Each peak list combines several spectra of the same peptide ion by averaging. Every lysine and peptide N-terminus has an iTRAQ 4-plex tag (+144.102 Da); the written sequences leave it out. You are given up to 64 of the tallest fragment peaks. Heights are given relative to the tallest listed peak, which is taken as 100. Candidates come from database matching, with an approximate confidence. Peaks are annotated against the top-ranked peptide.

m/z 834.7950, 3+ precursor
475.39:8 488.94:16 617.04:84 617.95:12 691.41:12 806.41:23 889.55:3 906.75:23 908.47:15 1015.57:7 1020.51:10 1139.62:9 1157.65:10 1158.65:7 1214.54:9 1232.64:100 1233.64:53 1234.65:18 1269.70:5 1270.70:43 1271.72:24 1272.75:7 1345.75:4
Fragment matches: 475.39 -> y3 +LAK, 691.41 -> y5 +SE, 806.41 -> y6 +D, 1020.51 -> y8 +LT, 1232.64 -> y10 +PD, 617.04 -> y10++, 1345.75 -> y11 +L, 1157.65 -> b7, 1270.70 -> b8 +L, 906.75 -> b13++, 488.94 -> b6-H2O++, 1139.62 -> b7-H2O, 1158.65 -> b7 isotope, 1233.64 -> y10 isotope, 1271.72 -> b8 isotope
Peptide: KFETLSYLPDLTDSELAK
ID confidence: 90%
Modified residues: only the fixed ones; Chemical formula: C106[13C]9H184N23[15N]3O35; Explained intensity: 85%; Source protein: Ribulose bisphosphate carboxylase small subunit 1A, chloroplastic (RBCS-1A, P10795); Organism: Arabidopsis thaliana; Order taken from the database: K1-Y7, P9-D10, L11-T12, S14-E15, L16-K18

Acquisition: The sample was sourced from Arabidopsis thaliana. Ions fragmented via CID. Fragment masses are of low resolution, good to about 0.5 m/z.